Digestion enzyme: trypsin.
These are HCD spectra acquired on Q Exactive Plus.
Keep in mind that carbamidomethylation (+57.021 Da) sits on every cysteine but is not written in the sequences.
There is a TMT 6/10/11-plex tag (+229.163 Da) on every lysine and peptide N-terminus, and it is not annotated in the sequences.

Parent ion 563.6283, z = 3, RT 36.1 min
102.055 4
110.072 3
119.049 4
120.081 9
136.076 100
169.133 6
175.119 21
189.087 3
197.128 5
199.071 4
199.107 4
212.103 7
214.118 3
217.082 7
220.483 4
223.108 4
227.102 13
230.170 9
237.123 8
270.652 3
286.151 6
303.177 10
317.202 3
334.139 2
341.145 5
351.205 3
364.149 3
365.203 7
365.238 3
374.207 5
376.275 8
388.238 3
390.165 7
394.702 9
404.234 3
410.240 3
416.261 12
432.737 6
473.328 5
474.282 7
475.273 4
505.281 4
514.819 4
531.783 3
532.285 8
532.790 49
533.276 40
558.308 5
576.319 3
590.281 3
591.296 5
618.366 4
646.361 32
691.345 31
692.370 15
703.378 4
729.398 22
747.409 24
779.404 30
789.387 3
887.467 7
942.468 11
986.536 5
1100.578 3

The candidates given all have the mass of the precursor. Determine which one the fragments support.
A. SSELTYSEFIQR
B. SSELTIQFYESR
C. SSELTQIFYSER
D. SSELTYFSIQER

Best fit: A

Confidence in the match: 99%
Annotated peaks: Imm-E at 102.055; Imm-F at 120.081; Imm-Y at 136.076; y1+ at 175.119; internal SE-CO at 189.087; internal SE-H2O at 199.071; internal SE at 217.082; cleaved tag at 230.170; y2-NH3+ at 286.151; y2+ at 303.177; b1+ at 317.202; internal SEF at 364.149; b2+ at 404.234; y3+ at 416.261; a3+ at 505.281; b3+ at 533.276; a4+ at 618.366; b4+ at 646.361; y5+ at 692.370; b5-H2O+ at 729.398; b5+ at 747.409; y6+ at 779.404; y7+ at 942.468